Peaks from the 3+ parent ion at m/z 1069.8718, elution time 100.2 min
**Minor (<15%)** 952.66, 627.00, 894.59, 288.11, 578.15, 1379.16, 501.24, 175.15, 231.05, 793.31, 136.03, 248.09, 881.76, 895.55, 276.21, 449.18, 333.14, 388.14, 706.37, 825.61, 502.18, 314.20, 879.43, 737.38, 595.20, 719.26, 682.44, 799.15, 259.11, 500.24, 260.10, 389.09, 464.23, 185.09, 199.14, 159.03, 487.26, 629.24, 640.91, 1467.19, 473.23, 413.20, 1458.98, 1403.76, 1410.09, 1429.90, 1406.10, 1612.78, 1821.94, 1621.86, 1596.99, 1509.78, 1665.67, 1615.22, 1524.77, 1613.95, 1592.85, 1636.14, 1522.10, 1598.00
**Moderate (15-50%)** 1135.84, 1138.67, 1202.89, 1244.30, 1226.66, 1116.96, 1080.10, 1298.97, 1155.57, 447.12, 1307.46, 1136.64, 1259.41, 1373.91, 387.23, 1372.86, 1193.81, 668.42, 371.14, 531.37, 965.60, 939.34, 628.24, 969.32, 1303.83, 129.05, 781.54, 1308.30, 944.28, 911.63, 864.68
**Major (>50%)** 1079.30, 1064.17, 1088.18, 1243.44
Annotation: 531.37 -> y4, 668.42 -> y5, 781.54 -> y6, 894.59 -> y7, 965.60 -> y8, 1524.77 -> y13, 1821.94 -> y16, 911.63 -> y16^2, 969.32 -> y17^2, 1079.30 -> y19^2, 1135.84 -> y20^2, 1243.44 -> y22^2, 1307.46 -> y23^2, 1372.86 -> y24^2, 1467.19 -> y26^2, 276.21 -> b2, 333.14 -> b3, 464.23 -> b4, 595.20 -> b5, 1612.78 -> b14, 259.11 -> b2-17, 447.12 -> b4-17, 706.37 -> b6-17, 793.31 -> b7-17, 248.09 -> a2, 1064.17 -> parent-18^3, 136.03 -> imm(Y), 1613.95 -> b14 isotope
ID: QFGMMQSQIGYDILAEDTITALLHNNRK 99%
PTMs: none; Chemical formula: C139H223N39O44S2; Theoretical neutral mass: 3206.5853 Da; Precursor error: +2.6 ppm; Bond coverage: 16 of 27; Protein match: Inositol 1,4,5-trisphosphate-gated calcium channel ITPR3 (Itpr3, P70227); Taxon: Mus musculus; Neutral mass: 3206.594 Da

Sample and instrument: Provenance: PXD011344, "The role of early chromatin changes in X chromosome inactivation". The sample derives from Mus musculus. Enzyme: trypsin. Recorded with HCD fragmentation (instrument: Orbitrap Fusion). Fragment m/z values are accurate only to about 0.5.